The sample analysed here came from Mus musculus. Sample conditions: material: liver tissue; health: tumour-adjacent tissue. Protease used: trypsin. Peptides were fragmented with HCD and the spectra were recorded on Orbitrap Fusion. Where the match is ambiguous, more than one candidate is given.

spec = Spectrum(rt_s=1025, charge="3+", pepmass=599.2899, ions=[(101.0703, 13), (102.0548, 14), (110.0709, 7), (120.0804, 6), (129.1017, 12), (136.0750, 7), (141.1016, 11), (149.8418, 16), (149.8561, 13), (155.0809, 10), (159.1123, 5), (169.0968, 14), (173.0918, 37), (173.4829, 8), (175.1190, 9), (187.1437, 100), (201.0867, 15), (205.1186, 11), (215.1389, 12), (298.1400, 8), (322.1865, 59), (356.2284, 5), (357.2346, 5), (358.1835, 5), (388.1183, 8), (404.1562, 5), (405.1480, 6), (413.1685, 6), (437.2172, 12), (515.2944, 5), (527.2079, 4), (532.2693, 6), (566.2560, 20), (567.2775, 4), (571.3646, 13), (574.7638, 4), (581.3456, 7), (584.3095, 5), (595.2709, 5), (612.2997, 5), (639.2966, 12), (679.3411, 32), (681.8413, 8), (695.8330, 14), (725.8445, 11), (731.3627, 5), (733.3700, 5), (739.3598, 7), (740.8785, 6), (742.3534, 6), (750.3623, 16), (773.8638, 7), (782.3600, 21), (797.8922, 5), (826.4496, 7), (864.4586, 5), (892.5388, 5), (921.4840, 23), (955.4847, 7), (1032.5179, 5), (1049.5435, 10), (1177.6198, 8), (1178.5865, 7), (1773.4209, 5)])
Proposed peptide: TIQEM(ox)QQK(gg)LEDFR - almost certain, 99%
Theoretical neutral mass: 1794.8570 Da; Precursor error: -5.1 ppm; Intensity explained: 45%; Source protein: Alpha-actinin-4 (Actn4, P57780); Residues: 325-337; Protein's organism: Mus musculus; Order taken from the database: T1-I2, Q3-Q6
Explained peaks: 175.12 y1; 322.19 y2; 437.22 y3; 566.26 y4; 679.34 y5; 921.48 y6; 1049.54 y7; 215.14 b2; 1032.52 y7-NH3; 782.36 y11-H2O^2+; 187.14 a2; 356.23 internal-K(gg)L; 101.07 immonium Q; 102.05 immonium E; 120.08 immonium F